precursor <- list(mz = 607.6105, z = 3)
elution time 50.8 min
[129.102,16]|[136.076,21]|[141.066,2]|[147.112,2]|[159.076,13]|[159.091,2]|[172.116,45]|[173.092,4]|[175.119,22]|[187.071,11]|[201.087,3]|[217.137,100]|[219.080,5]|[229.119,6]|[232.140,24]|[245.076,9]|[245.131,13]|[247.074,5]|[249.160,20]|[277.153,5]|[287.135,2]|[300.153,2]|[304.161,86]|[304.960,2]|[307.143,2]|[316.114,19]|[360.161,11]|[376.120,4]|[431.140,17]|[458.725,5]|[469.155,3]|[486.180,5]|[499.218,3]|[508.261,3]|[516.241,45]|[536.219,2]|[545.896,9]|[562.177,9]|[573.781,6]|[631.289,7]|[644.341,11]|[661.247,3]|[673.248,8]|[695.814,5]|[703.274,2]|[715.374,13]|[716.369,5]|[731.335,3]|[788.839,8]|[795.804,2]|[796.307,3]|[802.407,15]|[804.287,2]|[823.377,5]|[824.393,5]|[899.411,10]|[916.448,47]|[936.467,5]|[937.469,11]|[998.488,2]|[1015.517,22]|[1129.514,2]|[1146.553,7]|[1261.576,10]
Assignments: y_1 at 175.119 | y_2 at 304.161 | y_4 at 516.241 | y_5 at 644.341 | y_6 at 715.374 | y_7 at 802.407 | y_8 at 916.448 | y_8++ at 458.725 | y_9 at 1015.517 | y_9++ at 508.261 | y_10 at 1146.553 | y_10++ at 573.781 | y_11 at 1261.576 | y_11++ at 631.289 | y_12++ at 695.814 | y_13++ at 731.335 | y_14++ at 788.839 | b_2 at 245.131 | b_3 at 360.161 | y_2-NH3 at 287.135 | y_4-NH3 at 499.218 | y_8-NH3 at 899.411 | y_9-NH3 at 998.488 | a_2 at 217.137 | internal SA-H2O at 141.066 | internal SA at 159.076 | internal AE-CO at 173.092 | internal DA at 187.071 | internal AE at 201.087 | internal DM-CO at 219.080 | internal LD at 229.119 | internal ED at 245.076 | internal DM at 247.074 | internal LDA at 300.153 | internal DAE at 316.114 | internal DAED at 431.140
Best match: MLDAEDMVNSAKPDER
Assignment confidence: very strong, 99%
Runners-up: none close
Mods: none; Chemical formula: C73H121N21O29S2; Error: +0.9 ppm; Protein match: F-actin cross-linking protein (DPMN_090261, A0A9D4KXE1); Position in protein: 220-235; Organism: Dreissena polymorpha; Neutral mass: 1819.810 Da

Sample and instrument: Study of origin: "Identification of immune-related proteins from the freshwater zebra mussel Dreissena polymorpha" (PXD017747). The sample was prepared from Dreissena polymorpha. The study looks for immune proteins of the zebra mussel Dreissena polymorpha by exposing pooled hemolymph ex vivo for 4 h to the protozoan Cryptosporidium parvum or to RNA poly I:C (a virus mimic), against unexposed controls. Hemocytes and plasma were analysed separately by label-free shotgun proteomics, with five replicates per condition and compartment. Protease: trypsin. Data acquired on Q Exactive HF.